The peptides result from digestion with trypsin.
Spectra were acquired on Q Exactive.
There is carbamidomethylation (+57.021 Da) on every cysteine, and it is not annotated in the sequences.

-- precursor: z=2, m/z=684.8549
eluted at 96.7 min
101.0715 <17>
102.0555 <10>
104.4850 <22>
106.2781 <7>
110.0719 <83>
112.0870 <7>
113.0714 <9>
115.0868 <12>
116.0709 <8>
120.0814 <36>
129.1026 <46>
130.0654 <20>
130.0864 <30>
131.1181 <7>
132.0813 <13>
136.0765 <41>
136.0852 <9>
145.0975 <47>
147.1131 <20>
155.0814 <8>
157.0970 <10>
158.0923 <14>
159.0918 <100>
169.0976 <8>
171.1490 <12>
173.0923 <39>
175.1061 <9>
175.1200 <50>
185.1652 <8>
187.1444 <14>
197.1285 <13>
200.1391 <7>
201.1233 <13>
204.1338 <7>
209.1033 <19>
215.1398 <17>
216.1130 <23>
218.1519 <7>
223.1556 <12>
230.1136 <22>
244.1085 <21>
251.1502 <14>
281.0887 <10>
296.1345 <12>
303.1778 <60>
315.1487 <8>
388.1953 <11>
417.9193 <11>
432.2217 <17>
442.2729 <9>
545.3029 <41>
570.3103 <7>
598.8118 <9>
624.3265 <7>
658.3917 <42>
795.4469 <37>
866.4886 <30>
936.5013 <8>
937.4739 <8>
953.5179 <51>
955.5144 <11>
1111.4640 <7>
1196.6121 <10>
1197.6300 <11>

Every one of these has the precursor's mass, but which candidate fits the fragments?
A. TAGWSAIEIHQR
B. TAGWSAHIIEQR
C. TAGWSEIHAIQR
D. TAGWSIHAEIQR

Candidate B: TAGWSAHIIEQR. Matched ions (b and y): 10 for A, 14 for B, 9 for C and 10 for D.

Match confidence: 0.99
Labelled peaks:
mz,ion
101.0715,Imm-Q
102.0555,Imm-E
110.0719,Imm-H
112.0870,Imm-R-NH3
145.0975,a2
155.0814,b2-H2O
158.0923,y1-NH3
159.0918,Imm-W
173.0923,b2
175.1200,y1
209.1033,internal-AH
216.1130,internal-GW-CO
223.1556,internal-HI-CO
230.1136,b3
244.1085,internal-GW
251.1502,internal-HI
296.1345,internal-SAH
303.1778,y2
432.2217,y3
545.3029,y4
570.3103,y9²⁺
598.8118,y10²⁺
658.3917,y5
795.4469,y6
866.4886,y7
936.5013,y8-NH3
937.4739,b9
953.5179,y8
1196.6121,y10